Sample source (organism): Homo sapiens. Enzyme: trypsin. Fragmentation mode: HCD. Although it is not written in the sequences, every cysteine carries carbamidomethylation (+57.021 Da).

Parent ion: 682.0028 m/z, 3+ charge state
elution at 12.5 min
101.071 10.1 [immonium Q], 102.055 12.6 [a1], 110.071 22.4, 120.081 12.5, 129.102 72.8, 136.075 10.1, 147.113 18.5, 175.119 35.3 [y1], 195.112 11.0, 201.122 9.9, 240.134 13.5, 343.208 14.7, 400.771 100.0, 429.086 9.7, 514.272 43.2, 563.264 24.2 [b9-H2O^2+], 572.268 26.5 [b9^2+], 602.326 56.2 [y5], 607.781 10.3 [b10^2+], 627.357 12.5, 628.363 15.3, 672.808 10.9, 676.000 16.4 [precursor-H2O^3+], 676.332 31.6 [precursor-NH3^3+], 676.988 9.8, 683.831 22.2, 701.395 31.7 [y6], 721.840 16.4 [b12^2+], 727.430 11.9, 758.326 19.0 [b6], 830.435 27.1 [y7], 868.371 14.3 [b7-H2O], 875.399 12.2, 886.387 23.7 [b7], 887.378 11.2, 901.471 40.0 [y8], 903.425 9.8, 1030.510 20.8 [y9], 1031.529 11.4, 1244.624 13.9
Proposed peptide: EEDRVEQKEAEVGELQR, probability 99%
Elemental formula: C83H138N26O34
Monoisotopic mass: 2042.9869 Da
Intensity explained: 46%
Bond coverage: 8 of 16
Source protein: Tuftelin (TUFT1, Q9NNX1)
Location: 218-234
Protein's organism: Homo sapiens
Order taken from the database: E1-E6, G13-Q16